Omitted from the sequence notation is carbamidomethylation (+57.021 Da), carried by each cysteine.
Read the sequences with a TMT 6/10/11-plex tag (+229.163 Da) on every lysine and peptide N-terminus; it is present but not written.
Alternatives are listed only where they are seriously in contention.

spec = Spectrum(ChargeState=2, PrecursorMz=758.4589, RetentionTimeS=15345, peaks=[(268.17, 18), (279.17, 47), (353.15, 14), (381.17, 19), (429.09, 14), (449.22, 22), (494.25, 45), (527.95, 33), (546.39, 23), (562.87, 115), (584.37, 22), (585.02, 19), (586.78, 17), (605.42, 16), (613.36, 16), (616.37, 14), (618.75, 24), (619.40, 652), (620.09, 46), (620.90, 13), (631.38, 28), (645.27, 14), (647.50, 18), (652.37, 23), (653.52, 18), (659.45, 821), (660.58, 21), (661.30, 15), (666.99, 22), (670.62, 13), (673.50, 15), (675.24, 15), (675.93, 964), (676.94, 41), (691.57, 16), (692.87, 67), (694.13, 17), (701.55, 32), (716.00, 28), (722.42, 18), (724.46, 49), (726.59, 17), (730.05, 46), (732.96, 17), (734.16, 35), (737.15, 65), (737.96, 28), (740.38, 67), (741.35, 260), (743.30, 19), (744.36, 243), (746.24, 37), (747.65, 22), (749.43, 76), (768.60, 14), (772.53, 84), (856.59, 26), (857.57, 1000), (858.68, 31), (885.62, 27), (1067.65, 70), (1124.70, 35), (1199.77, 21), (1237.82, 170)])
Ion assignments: 279.17 (y2) | 449.22 (y4) | 631.38 (b4) | 659.45 (y6) | 660.58 (y6 isotope) | 744.36 (b5) | 772.53 (y7) | 857.57 (b6) | 858.68 (b6 isotope) | 885.62 (y8) | 1067.65 (b8) | 1124.70 (b9) | 1199.77 (y11) | 1237.82 (b10)
First choice: SAGWIIPIGLLF (prob. 0.99)
Modifications: only the fixed ones | Chemical formula: C73[13C]4H119N14[15N]O16 | Measured neutral mass: 1514.903 Da | Specificity: one end was not made by the enzyme | Order not fixed by the main ion series: A2-W4, P7-I8, L11-F12

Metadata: In terms of species, the sample is from Rattus norvegicus. Experimental condition: strain: Han Wistar (RjHan:WI); time: 12 weeks on diet; diet: CDAA and CSAA animals mixed in one TMT plex. Peptides were produced with trypsin as the protease. MS2 spectra: CID, acquired on Orbitrap Fusion Lumos. MS2 resolution: low (0.5 m/z tolerance).